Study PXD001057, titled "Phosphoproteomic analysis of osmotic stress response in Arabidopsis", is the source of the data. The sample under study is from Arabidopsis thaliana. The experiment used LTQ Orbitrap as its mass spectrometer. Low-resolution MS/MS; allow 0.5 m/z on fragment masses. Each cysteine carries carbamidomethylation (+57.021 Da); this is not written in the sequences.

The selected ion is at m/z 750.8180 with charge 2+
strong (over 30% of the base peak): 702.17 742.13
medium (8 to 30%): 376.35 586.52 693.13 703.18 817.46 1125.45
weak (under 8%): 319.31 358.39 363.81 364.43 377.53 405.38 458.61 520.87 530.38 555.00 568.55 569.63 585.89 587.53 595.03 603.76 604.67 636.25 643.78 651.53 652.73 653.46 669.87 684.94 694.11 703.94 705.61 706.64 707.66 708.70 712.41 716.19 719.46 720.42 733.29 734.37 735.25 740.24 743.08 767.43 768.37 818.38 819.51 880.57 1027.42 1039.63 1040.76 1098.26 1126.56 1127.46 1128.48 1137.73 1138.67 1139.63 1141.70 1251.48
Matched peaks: 319.31 is y3+ | 376.35 is y4+ | 586.52 is y6+ | 767.43 is y7+ | 880.57 is y8+ | 1137.73 is y10+ | 734.37 is b6+ | 1125.45 is b9+ | 358.39 is y4-H2O+ | 1039.63 is y10-H3PO4+ | 636.25 is b6-H3PO4+ | 817.46 is b7-H3PO4+ | 702.17 is parent-H3PO4++ | 742.13 is parent-H2O++ | 377.53 is y4+ iso1 | 587.53 is y6+ iso1 | 735.25 is b6+ iso1 | 768.37 is y7+ iso1 | 818.38 is b7-H3PO4+ iso1 | 1126.56 is b9+ iso1 | 1138.67 is y10+ iso1
Likeliest peptide: VPS[Phospho]PCLT[Phospho]PIGSGR (0.99)
Precursor error: -2.0 ppm; Matched intensity: 67%; Observed mass: 1499.621 Da; Order taken from the database: V1-S3, P4-C5, P8-I9, S11-R13